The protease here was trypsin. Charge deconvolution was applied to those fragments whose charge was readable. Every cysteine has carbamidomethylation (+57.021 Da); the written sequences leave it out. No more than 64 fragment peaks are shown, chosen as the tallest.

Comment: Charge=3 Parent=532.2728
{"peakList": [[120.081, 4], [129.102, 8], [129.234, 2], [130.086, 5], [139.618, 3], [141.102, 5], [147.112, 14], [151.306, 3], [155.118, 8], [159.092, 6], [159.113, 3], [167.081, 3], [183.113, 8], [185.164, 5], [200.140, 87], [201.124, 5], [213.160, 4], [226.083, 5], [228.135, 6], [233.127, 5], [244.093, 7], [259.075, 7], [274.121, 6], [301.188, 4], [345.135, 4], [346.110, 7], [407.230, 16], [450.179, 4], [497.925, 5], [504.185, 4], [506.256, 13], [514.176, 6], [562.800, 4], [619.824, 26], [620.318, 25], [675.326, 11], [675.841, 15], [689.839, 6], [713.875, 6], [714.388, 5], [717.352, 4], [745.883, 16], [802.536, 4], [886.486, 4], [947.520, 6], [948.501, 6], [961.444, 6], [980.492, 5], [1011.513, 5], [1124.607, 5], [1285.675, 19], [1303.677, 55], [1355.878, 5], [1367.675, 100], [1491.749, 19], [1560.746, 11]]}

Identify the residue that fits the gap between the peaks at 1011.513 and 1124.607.
That is a gap of 113.094, so it matches leucine or isoleucine (L/I) (residue mass 113.084).

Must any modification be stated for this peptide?
Yes, specifically oxidation on M10.

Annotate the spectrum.
immonium F 120.08
y1-H2O+ 129.10
y1-NH3+ 130.09
y1+ 147.11
a2+ 200.14
internal-EN-H2O 226.08
b2+ 228.14
internal-EN 244.09
y3+ 407.23
y8++ 506.26
y9++ 562.80
y10++ 619.82
y11-H2O++ 675.33
y11-NH3++ 675.84
y8+ 1011.51
y9+ 1124.61
y11-CH4SO+ 1303.68
y11+ 1367.68

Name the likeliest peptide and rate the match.
NIENLGFRPM[Oxidation]PYK, very high

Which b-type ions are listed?
b2.